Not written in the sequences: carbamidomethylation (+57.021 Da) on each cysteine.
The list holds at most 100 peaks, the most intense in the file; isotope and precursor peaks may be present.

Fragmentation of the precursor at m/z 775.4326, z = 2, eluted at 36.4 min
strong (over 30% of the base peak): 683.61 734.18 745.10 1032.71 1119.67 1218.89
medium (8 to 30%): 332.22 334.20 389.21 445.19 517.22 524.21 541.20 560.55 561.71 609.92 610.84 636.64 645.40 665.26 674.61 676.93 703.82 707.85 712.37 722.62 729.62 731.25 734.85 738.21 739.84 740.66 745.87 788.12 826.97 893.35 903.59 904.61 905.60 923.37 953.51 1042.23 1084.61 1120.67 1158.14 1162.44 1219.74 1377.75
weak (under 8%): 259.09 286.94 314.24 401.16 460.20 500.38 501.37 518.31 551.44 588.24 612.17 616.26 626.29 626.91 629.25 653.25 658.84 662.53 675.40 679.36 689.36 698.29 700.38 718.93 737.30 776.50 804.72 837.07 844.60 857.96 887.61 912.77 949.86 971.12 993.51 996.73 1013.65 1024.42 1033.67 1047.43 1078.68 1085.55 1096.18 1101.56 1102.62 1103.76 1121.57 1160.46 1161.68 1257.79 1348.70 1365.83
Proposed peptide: ALFVSEEEKKLTR (0.99)
Modifications: none
Calculated monoisotopic mass: 1548.8512 Da
Precursor error: -0.3 ppm
Share of listed intensity explained: 41%
Observed mass: 1548.851 Da
Fragment ions: 683.61 y11²⁺, 1119.67 y9, 1218.89 y10, 1032.71 y8, 517.22 y4 or y8²⁺, 609.92 y10²⁺, 1120.67 y9+i, 903.59 y7, 560.55 y9²⁺, 645.40 y5, 389.21 y3, 904.61 y7+i, 332.22 b3, 1219.74 y10+i, 1102.62 y9-NH3, 887.61 b8-H2O, 1365.83 y11, 314.24 b3-H2O, 1101.56 y9-H2O, 1348.70 y11-NH3, 1257.79 b11-NH3, 1161.68 b10

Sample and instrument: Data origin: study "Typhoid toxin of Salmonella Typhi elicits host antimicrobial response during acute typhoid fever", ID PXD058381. This sample is of Homo sapiens origin. Plasma proteomics of human participants challenged with wild-type toxigenic or toxin-negative Salmonella Typhi, compared with uninfected baseline samples. The study asks which host proteins are released in response to typhoid toxin during bacteraemia. Sample conditions: material: blood plasma, immunodepleted of 14 abundant proteins. Digestion: trypsin. The spectra come from LTQ Orbitrap Elite, and fragmentation was by CID. Fragments were measured at unit resolution, so match them within 0.5 m/z.